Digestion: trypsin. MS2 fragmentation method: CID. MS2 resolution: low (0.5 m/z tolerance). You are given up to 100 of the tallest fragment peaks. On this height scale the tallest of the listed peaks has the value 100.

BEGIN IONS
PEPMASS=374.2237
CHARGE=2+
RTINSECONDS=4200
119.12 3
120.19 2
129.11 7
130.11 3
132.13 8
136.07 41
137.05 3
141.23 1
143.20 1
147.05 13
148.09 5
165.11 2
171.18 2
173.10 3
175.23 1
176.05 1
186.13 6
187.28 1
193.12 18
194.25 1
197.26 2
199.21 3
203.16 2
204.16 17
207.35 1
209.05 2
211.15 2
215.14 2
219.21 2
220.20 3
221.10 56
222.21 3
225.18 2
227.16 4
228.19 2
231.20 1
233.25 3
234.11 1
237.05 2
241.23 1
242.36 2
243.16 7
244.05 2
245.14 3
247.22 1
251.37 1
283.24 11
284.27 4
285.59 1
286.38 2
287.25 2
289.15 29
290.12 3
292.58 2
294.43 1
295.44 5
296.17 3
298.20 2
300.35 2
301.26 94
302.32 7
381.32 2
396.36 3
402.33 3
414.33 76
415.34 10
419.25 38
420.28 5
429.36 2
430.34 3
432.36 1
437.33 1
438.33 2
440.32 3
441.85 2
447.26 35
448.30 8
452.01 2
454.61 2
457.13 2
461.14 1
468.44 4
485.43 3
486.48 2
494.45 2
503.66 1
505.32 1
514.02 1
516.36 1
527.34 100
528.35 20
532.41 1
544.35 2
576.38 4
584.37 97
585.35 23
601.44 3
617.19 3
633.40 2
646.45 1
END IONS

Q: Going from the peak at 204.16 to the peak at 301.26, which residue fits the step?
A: Here the gap is 97.10, a match for proline (P) with its residue mass of 97.05.

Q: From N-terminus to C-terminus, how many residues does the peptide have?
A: Residue count: 7.

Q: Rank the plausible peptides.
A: YGLIPGK
Assignment confidence: 99%
Alternative assignments: none in contention

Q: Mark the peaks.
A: 129.11 (y1-H2O); 147.05 (y1); 186.13 (y2-H2O); 193.12 (a2); 204.16 (y2); 221.10 (b2); 283.24 (y3-H2O); 301.26 (y3); 414.33 (y4); 415.34 (y4 iso1); 447.26 (b4); 448.30 (b4 iso1); 527.34 (y5); 528.35 (y5 iso1); 584.37 (y6); 585.35 (y6 iso1); 601.44 (b6)

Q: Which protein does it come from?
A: GTPase HflX (hflX, Q6MIB6, Bdellovibrio bacteriovorus), residues 467 to 473.

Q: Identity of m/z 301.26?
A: m/z 301.26 is y3: the last 3 residues (PGK), charge 1+.

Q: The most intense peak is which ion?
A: The ion observed at m/z 527.34 is y5. It represents the last 5 residues (LIPGK), charge 1+.